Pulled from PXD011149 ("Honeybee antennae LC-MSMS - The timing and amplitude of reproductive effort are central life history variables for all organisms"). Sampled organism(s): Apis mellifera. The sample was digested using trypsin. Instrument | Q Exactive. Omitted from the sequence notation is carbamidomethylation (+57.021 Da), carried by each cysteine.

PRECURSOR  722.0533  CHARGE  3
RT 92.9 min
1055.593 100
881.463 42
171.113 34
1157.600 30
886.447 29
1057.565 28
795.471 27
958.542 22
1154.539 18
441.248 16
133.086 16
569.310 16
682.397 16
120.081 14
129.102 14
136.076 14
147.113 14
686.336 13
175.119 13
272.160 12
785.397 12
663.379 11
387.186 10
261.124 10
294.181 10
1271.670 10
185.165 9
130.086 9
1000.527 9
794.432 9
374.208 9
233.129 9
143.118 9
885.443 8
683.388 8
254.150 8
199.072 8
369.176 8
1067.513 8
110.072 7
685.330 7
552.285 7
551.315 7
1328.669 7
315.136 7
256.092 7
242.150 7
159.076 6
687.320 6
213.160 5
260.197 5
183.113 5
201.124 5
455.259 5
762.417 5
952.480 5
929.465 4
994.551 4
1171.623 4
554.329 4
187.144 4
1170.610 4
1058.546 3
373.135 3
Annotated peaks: y1-H2O 129.102, y1-NH3 130.086, immonium Y 136.076, y1 147.113, y2 260.197, y8 2+ 441.248, y4 551.315, y10 2+ 554.329, y7 794.432, y8 881.463, b9 929.465, y9 994.551, b11 1170.610, b11 iso1 1171.623
Likeliest peptide: VDSQELSGIQLLSATAYQLK
Estimated probability: 90%
Not ruled out: none close
Modifications: none; Chemical formula: C95H158N24O33; Calculated monoisotopic mass: 2163.1423 Da; Explained intensity: 19%; Protein's organism: Apis mellifera; Precursor neutral mass: 2163.138 Da